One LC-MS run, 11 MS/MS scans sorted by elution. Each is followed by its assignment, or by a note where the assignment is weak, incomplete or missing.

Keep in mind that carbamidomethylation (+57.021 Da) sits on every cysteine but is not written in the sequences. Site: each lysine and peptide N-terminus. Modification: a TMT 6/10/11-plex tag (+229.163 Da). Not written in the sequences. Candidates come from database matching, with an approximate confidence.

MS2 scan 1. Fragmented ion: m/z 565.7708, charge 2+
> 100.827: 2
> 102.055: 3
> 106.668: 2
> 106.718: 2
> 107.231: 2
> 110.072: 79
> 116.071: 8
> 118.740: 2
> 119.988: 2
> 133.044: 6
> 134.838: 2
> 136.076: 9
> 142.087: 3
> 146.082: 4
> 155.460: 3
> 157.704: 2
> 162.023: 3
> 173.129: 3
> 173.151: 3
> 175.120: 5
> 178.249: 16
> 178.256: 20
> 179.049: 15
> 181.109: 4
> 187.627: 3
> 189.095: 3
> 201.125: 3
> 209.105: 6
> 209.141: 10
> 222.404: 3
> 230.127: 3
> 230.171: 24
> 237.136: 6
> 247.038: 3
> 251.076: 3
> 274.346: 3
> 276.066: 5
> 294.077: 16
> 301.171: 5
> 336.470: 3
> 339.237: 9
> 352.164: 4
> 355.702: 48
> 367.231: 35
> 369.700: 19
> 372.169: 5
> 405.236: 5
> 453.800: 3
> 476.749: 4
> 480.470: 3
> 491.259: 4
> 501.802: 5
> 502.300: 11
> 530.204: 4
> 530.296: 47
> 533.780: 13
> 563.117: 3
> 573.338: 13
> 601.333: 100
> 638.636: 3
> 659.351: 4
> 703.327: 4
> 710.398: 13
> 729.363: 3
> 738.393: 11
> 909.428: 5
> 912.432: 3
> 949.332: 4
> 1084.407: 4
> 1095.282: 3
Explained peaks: 179.049 y_1 +C; 294.077 y_2 +D; 530.204 y_4 +HV; 367.231 b_1 +H; 530.296 b_2 +Y; 601.333 b_3 +A; 738.393 b_4 +H; 369.700 b_4(2+); 476.749 b_6(2+) +VD; 276.066 y_2-18; 339.237 a_1; 502.300 a_2; 573.338 a_3; 710.398 a_4; 181.109 internal AH-28; 209.105 internal AH; 209.141 internal HV-28; 237.136 internal HV; 352.164 internal HVD; 372.169 internal YAH; 110.072 Imm-H; 133.044 Imm-C(cam); 136.076 Imm-Y; 230.171 tag ion
Leading candidate: HYAHVDC, probability 0.98
Calculated monoisotopic mass: 1129.5178 Da
Observed mass: 1129.527 Da

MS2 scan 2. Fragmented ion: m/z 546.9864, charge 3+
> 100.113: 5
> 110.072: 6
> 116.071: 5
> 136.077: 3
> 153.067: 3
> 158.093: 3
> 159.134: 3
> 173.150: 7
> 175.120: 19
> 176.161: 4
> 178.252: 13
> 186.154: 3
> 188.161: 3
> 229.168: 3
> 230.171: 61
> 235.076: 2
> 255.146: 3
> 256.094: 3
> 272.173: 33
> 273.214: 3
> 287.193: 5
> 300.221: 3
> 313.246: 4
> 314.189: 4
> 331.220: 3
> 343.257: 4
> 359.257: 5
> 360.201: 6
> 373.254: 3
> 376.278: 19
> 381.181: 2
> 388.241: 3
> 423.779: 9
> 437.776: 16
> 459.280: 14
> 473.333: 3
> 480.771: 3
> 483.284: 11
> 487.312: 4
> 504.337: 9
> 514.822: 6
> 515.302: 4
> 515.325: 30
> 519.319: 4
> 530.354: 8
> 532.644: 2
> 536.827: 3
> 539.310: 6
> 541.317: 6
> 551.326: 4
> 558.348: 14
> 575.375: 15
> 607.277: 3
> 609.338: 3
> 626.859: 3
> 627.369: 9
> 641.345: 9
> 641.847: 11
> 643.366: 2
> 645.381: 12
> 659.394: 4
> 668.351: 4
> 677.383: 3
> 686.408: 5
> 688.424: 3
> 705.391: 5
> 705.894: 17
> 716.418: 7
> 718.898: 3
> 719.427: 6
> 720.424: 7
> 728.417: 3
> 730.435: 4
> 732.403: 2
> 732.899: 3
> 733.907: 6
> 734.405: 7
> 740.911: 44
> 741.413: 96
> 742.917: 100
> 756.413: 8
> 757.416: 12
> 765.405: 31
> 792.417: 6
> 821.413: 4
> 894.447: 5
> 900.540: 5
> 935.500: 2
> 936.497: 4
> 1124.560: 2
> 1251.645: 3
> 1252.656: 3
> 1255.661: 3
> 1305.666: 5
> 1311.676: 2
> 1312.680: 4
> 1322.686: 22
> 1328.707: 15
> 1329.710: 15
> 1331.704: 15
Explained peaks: 376.278 y_1 +K; 539.310 y_2 +M[Dioxidation]; 668.351 y_3 +E; 765.405 y_4 +P; 894.447 y_5 +E; 287.193 b_1 +G; 388.241 b_2 +T; 373.254 b_3(2+) +K; 437.776 b_4(2+) +E; 230.171 tag ion
Leading candidate: GTKEPEM[Dioxidation]K, probability 0.40
Observed mass: 1637.937 Da

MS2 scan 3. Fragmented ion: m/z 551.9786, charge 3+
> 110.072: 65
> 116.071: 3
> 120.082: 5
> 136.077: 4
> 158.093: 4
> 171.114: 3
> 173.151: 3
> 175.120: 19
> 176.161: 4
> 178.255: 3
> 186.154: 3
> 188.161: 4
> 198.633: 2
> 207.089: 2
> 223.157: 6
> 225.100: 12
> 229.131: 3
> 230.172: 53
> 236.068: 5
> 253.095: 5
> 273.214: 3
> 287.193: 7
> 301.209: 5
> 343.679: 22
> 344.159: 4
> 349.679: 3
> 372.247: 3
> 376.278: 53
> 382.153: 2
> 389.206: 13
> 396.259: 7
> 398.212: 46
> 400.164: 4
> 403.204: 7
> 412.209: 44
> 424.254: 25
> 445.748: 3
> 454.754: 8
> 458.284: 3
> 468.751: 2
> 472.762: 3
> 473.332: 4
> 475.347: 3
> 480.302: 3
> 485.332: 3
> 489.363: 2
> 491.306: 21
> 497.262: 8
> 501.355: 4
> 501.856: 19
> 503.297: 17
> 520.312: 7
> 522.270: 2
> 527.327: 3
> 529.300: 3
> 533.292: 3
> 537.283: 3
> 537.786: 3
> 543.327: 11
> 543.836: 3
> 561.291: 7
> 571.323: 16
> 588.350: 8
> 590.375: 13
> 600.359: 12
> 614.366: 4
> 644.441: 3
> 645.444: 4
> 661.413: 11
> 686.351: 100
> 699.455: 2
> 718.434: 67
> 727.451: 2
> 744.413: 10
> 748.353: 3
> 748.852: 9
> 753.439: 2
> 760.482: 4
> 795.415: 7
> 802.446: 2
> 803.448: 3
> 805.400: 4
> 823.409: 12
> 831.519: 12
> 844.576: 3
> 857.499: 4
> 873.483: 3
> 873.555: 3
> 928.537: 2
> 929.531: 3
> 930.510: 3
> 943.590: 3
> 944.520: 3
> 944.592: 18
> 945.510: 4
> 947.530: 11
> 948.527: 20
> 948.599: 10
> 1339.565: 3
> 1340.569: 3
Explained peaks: 376.278 y_1 +K; 491.306 y_2 +D; 590.375 y_3 +V; 661.413 y_4 +A; 718.434 y_5 +G; 831.519 y_6 +I; 287.193 b_1 +G; 424.254 b_2 +H; 571.323 b_3 +F; 686.351 b_4 +D; 343.679 b_4(2+); 823.409 b_5 +H; 412.209 b_5(2+); 468.751 b_6(2+) +I; 497.262 b_7(2+) +G; 805.400 b_5-18; 403.204 b_5-18(2+); 396.259 a_2; 543.327 a_3; 795.415 a_5; 171.114 internal IG; 225.100 internal DH-28; 253.095 internal DH; 400.164 internal HFD; 110.072 Imm-H; 120.082 Imm-F; 230.172 tag ion
Leading candidate: GHFDHIGAVDK, probability 0.99
Calculated monoisotopic mass: 1652.9040 Da
Observed mass: 1652.914 Da

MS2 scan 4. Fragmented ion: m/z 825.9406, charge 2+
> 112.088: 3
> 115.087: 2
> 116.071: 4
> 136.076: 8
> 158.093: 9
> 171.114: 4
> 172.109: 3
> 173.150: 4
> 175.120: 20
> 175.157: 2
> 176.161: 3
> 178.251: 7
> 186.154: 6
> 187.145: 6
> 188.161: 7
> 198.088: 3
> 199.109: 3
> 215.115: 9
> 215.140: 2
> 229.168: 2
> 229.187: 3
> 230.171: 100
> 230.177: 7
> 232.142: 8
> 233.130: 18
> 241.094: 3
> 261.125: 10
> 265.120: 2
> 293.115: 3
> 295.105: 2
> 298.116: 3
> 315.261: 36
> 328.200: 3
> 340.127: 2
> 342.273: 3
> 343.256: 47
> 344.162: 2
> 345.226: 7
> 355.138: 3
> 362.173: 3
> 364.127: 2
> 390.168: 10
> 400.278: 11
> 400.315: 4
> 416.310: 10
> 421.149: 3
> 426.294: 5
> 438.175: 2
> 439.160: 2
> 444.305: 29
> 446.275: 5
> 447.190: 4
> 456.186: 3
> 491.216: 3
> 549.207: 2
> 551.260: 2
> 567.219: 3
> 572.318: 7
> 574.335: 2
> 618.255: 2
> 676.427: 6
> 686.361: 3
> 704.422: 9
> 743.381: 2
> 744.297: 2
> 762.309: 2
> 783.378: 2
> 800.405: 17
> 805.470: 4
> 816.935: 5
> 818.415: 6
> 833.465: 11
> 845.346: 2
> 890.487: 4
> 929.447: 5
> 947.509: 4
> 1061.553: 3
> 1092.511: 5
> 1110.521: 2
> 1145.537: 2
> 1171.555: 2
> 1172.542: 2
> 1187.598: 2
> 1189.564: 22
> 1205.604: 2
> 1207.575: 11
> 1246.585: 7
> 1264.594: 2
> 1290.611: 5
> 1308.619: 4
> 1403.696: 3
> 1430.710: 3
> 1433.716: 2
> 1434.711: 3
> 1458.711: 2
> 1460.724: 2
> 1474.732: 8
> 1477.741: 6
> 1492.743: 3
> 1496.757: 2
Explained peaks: none
Leading candidate: unknown
Observed mass: 1649.867 Da

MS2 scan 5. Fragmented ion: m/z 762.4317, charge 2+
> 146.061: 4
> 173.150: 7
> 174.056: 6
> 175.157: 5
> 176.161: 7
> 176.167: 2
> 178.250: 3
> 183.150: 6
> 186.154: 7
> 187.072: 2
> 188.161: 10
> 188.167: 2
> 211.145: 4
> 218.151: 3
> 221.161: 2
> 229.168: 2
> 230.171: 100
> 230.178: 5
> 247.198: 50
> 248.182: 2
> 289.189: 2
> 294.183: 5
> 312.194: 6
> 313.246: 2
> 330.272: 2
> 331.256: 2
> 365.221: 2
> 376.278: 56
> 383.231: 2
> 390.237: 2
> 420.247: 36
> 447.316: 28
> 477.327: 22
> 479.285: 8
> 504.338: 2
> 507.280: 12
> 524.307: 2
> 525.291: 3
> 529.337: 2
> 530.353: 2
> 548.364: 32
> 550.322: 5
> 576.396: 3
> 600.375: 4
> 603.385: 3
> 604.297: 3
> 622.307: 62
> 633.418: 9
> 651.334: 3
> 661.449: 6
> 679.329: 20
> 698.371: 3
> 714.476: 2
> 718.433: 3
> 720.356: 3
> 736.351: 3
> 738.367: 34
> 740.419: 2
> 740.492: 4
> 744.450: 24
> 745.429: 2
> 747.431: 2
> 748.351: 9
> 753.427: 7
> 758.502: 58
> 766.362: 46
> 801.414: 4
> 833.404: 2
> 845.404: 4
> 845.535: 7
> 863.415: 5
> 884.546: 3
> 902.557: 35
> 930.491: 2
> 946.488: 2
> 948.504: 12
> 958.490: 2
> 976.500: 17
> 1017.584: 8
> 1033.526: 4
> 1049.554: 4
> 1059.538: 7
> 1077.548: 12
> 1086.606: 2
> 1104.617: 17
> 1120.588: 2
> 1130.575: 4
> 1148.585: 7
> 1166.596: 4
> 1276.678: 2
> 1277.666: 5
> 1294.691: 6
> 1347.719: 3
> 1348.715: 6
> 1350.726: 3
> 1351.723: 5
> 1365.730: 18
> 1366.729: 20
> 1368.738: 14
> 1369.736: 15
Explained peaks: 376.278 y_1 +K; 447.316 y_2 +A; 548.364 y_3 +T; 661.449 y_4 +L; 758.502 y_5 +P; 845.535 y_6 +S; 902.557 y_7 +G; 1017.584 y_8 +D; 1104.617 y_9 +S; 420.247 b_1 +W[Trp->Kynurenin]; 507.280 b_2 +S; 622.307 b_3 +D; 679.329 b_4 +G; 766.362 b_5 +S; 863.415 b_6 +P; 976.500 b_7 +L; 1077.548 b_8 +T; 1148.585 b_9 +A; 530.353 y_3-18; 740.492 y_5-18; 884.546 y_7-18; 1086.606 y_9-18; 604.297 b_3-18; 748.351 b_5-18; 845.404 b_6-18; 958.490 b_7-18; 1059.538 b_8-18; 1130.575 b_9-18; 479.285 a_2; 651.334 a_4; 738.367 a_5; 948.504 a_7; 1049.554 a_8; 1120.588 a_9; 753.427 precursor-18(2+); 183.150 internal PL-28; 211.145 internal PL; 294.183 internal PLT-18; 312.194 internal PLT; 383.231 internal PLTA; 230.171 tag ion
Leading candidate: W[Trp->Kynurenin]SDGSPLTAK, probability 0.90
Calculated monoisotopic mass: 1522.8397 Da
Observed mass: 1522.849 Da

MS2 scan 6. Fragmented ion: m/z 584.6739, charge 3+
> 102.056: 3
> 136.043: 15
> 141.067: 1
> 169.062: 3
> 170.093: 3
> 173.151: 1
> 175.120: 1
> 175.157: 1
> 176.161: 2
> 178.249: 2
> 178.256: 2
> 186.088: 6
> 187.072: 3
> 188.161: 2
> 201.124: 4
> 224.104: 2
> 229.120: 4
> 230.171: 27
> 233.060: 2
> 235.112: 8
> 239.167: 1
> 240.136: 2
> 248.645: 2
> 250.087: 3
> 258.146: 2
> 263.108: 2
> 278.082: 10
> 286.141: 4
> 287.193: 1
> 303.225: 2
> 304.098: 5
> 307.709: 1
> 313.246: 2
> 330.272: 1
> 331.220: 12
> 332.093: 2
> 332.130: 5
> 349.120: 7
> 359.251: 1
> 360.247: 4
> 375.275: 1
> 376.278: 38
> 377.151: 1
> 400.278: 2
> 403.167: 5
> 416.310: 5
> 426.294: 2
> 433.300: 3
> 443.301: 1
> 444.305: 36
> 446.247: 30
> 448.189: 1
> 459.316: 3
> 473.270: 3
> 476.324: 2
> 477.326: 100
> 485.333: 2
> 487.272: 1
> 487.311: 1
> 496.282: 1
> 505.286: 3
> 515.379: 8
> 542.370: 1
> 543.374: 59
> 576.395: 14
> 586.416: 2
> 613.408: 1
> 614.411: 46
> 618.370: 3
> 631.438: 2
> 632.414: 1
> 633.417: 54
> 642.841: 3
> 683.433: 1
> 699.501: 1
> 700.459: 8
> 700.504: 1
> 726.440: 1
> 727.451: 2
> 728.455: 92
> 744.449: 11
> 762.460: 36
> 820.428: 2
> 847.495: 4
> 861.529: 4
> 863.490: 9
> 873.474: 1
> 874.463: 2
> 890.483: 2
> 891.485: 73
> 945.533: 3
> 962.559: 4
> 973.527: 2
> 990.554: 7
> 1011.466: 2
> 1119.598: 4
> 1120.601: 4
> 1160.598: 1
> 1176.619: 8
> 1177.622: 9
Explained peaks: 376.278 y_1 +K; 477.326 y_2 +T; 239.167 y_2(2+); 576.395 y_3 +V; 633.417 y_4 +G; 762.460 y_5 +E; 861.529 y_6 +V; 331.220 b_1 +T; 444.305 b_2 +L; 543.374 b_3 +V; 614.411 b_4 +A; 728.455 b_5 +N; 891.485 b_6 +M[Dioxidation]; 990.554 b_7 +V; 1119.598 b_8 +E; 1176.619 b_9 +G; 359.251 y_1-17; 459.316 y_2-18; 744.449 y_5-18; 1120.601 y_8-18; 426.294 b_2-18; 873.474 b_6-18; 874.463 b_6-17; 973.527 b_7-17; 303.225 a_1; 416.310 a_2; 515.379 a_3; 586.416 a_4; 700.459 a_5; 863.490 a_6; 962.559 a_7; 169.062 internal EG-18; 186.088 internal AN; 187.072 internal EG; 201.124 internal VT; 229.120 internal VE; 235.112 internal M[Dioxidation]V-28; 240.136 internal GVT-18; 250.087 internal NM[Dioxidation]-28; 258.146 internal GVT; 263.108 internal M[Dioxidation]V; 278.082 internal NM[Dioxidation]; 286.141 internal VEG; 349.120 internal ANM[Dioxidation]; 377.151 internal NM[Dioxidation]V; 448.189 internal VANM[Dioxidation]; 102.056 Imm-E; 230.171 tag ion; 1177.622 b_9 M+1
Leading candidate: TLVANM[Dioxidation]VEGVTK, probability 0.90
Calculated monoisotopic mass: 1750.9905 Da
Observed mass: 1751.000 Da

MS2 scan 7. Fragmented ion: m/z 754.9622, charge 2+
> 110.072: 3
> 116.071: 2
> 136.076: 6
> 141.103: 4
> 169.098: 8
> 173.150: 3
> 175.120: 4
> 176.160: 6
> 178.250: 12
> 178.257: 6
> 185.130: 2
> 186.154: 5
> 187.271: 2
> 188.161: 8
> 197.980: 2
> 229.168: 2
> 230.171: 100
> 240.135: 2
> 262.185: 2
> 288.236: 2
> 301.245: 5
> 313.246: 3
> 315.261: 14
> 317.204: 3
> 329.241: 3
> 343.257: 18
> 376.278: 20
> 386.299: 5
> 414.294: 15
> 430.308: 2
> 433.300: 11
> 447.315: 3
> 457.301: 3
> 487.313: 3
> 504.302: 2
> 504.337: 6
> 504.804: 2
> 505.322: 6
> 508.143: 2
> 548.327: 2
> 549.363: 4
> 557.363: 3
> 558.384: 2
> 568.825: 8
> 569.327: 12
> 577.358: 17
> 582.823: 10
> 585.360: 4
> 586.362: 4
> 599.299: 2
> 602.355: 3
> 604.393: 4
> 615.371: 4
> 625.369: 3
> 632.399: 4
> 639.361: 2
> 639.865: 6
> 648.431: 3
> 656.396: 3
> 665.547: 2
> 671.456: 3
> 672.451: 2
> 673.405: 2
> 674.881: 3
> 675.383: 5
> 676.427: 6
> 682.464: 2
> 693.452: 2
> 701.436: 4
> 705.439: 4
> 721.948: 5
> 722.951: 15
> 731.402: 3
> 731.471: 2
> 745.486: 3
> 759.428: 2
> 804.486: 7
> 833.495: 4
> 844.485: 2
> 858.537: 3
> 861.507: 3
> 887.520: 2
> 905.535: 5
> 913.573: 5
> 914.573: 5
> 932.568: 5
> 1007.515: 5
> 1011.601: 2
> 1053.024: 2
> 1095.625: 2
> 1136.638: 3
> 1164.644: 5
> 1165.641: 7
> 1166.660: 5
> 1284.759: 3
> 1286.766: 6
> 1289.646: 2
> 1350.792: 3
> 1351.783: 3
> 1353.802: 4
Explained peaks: 376.278 y_1 +K; 505.322 y_2 +E; 604.393 y_3 +V; 705.439 y_4 +T; 833.495 y_5 +Q; 932.568 y_6 +V; 1095.625 y_7 +Y; 1166.660 y_8 +A; 343.257 b_1 +L; 414.294 b_2 +A; 577.358 b_3 +Y; 676.427 b_4 +V; 804.486 b_5 +Q; 905.535 b_6 +T; 487.313 y_2-18; 887.520 b_6-18; 315.261 a_1; 386.299 a_2; 549.363 a_3; 648.431 a_4; 136.076 Imm-Y; 230.171 tag ion
Leading candidate: LAYVQTVEK, probability 0.99
Calculated monoisotopic mass: 1507.9016 Da
Observed mass: 1507.910 Da

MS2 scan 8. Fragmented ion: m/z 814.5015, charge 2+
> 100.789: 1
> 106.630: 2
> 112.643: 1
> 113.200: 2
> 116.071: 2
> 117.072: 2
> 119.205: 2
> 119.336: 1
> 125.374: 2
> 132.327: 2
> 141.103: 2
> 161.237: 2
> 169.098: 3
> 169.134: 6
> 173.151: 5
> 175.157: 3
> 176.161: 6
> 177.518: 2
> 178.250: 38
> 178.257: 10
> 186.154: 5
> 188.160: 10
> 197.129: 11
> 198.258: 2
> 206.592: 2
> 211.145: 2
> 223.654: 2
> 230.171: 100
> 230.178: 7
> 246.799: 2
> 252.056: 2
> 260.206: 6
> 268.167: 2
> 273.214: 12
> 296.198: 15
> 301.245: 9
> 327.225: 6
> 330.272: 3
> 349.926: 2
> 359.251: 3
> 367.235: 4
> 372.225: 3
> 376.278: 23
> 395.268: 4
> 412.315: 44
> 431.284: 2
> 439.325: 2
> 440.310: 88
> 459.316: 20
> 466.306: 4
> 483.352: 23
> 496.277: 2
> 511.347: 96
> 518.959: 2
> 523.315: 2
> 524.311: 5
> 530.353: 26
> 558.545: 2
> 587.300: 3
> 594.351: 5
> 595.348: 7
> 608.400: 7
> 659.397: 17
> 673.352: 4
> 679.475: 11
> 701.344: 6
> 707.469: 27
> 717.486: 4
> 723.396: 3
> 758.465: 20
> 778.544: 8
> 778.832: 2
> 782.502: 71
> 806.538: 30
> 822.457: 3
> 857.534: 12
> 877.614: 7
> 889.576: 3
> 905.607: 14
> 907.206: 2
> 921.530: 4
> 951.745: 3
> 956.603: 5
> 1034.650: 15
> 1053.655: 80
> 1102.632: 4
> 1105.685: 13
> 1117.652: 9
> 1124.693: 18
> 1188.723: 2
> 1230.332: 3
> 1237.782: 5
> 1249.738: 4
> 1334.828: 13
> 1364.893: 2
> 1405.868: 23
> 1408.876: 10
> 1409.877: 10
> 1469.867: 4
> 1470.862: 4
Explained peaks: 376.278 y_1 +K; 523.315 y_2 +M[Oxidation]; 594.351 y_3 +A; 723.396 y_4 +E; 822.457 y_5 +V; 921.530 y_6 +V; 1117.652 y_8 +PV; 327.225 b_1 +P; 440.310 b_2 +L; 511.347 b_3 +A; 608.400 b_4 +P; 707.469 b_5 +V; 806.538 b_6 +V; 905.607 b_7 +V; 1034.650 b_8 +E; 1105.685 b_9 +A; 359.251 y_1-17; 459.316 y_2-64; 530.353 y_3-64; 659.397 y_4-64; 758.465 y_5-64; 857.534 y_6-64; 956.603 y_7-64; 1053.655 y_8-64; 1124.693 y_9-64; 1237.782 y_10-64; 1188.723 b_10-64; 412.315 a_2; 483.352 a_3; 679.475 a_5; 778.544 a_6; 877.614 a_7; 782.502 precursor-64(2+); 268.167 internal APV; 296.198 internal PVV; 367.235 internal APVV; 395.268 internal PVVV; 524.311 internal PVVVE; 595.348 internal PVVVEA; 230.171 tag ion
Leading candidate: PLAPVVVEAM[Oxidation]K, probability 0.99
Calculated monoisotopic mass: 1626.9784 Da
Observed mass: 1626.988 Da

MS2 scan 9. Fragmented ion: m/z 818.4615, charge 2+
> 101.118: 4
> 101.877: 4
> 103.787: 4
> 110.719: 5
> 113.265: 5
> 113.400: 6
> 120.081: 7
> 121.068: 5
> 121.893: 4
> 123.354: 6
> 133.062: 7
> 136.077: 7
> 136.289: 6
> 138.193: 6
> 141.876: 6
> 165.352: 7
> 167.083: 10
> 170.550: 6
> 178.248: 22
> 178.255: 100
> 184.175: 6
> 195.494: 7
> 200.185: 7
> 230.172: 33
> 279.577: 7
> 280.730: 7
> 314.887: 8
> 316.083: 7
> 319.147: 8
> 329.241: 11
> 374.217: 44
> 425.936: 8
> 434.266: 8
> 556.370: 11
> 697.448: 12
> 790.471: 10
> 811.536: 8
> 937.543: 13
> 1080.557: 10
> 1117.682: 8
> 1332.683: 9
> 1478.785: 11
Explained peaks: 374.217 y_3 +AQR; 1080.557 y_9; 329.241 b_1 +V; 556.370 b_3 +LN; 790.471 b_5 +FS; 937.543 b_6 +F; 120.081 Imm-F; 230.172 tag ion
Leading candidate: VLNFSFLPDAQR, probability 0.70
Observed mass: 1634.908 Da

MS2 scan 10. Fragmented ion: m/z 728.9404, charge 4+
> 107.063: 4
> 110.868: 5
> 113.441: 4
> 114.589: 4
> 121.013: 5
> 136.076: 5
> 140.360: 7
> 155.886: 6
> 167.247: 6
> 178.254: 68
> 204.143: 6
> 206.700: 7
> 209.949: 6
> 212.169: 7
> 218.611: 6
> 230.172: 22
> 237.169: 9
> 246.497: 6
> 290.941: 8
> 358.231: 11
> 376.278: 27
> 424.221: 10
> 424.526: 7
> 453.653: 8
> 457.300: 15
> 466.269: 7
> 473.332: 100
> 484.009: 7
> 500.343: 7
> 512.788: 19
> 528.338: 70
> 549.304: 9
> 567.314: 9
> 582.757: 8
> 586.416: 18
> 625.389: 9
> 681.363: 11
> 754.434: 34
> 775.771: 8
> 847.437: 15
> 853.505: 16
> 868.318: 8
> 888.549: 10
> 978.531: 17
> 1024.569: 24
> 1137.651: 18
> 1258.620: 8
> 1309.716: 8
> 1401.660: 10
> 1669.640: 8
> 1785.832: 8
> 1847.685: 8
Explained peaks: 376.278 y_1 +K; 473.332 y_2 +P; 237.169 y_2(2+); 586.416 y_3 +I; 888.549 y_15(2+); 358.231 b_2 +GA; 457.300 b_3 +V; 528.338 b_4 +A; 625.389 b_5 +P; 754.434 b_6 +E; 853.505 b_7 +V; 1024.569 b_9 +NG; 1137.651 b_10 +L; 500.343 a_4; 466.269 internal PPASI; 567.314 internal PPASIT; 230.172 tag ion
Leading candidate: GAVAPEVNGLPPASITNPSLVIIPK, probability 0.90
Calculated monoisotopic mass: 2911.7152 Da
Observed mass: 2911.732 Da

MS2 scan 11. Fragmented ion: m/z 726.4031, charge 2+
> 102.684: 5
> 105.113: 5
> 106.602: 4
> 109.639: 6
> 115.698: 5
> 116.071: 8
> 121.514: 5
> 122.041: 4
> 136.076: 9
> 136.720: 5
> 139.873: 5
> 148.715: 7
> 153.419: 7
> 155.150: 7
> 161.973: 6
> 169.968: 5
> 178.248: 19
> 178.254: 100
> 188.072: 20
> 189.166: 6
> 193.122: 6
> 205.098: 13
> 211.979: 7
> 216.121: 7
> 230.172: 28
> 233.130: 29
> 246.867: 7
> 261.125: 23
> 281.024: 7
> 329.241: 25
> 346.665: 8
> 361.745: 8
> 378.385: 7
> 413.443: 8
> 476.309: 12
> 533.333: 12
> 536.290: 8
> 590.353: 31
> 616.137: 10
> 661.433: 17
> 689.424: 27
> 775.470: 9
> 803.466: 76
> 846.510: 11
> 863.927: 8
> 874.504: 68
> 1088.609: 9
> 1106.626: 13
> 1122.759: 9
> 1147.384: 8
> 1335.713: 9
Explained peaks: 205.098 y_1 +W; 329.241 b_1 +V; 476.309 b_2 +F; 533.333 b_3 +G; 590.353 b_4 +G; 689.424 b_5 +V; 803.466 b_6 +N; 874.504 b_7 +A; 775.470 a_6; 846.510 a_7; 136.076 Imm-Y; 230.172 tag ion
Leading candidate: VFGGVNAPYIW, probability 0.99
Calculated monoisotopic mass: 1450.7812 Da
Observed mass: 1450.792 Da

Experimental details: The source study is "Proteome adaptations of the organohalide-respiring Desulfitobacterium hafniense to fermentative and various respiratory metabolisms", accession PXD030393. The biological source of the sample is Desulfitobacterium hafniense DCB-2. The sample: strain: DCB-2; material: cells; extract: OFF-Gel peptide fraction; fraction: 07. enzyme=trypsin. Fragmentation: HCD; instrument: Orbitrap Fusion Lumos.